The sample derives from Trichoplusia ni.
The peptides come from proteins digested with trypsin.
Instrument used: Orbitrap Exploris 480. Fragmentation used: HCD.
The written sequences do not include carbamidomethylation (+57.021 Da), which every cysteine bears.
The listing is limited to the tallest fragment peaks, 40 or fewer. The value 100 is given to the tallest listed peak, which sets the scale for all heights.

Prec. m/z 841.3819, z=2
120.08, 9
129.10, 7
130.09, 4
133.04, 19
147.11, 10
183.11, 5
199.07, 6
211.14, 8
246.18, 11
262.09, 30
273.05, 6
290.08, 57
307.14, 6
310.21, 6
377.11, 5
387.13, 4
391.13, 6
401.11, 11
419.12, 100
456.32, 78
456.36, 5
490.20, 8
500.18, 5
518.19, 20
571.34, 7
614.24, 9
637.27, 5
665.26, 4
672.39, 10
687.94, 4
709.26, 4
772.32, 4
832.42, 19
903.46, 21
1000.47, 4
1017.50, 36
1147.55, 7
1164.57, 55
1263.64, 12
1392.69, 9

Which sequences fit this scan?
CEEVFNACTDPLVK
Conf.: 99%

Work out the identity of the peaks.
147.11 is y1, 246.18 is y2, 456.32 is y4, 571.34 is y5, 672.39 is y6, 832.42 is y7, 903.46 is y8, 1017.50 is y9, 1164.57 is y10, 1263.64 is y11, 1392.69 is y12, 290.08 is b2, 419.12 is b3, 518.19 is b4, 665.26 is b5, 129.10 is y1-H2O, 130.09 is y1-NH3, 1000.47 is y9-NH3, 1147.55 is y10-NH3, 401.11 is b3-H2O, 500.18 is b4-H2O, 133.04 is a1, 262.09 is a2, 391.13 is a3, 490.20 is a4, 637.27 is a5, 211.14 is int PL, 310.21 is int PLV, 377.11 is int CTD, 120.08 is immonium F

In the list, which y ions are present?
y1, y2, y4, y5, y6, y7, y8, y9, y10, y11 and y12.

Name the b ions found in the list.
b2, b3, b4 and b5.

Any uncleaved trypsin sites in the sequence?
None were missed.

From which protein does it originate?
26S proteasome non-ATPase regulatory subunit 2 (LOC113499000, A0A7E5W4C9), residues 258 to 271 (not unique: other genes encoding it, 1).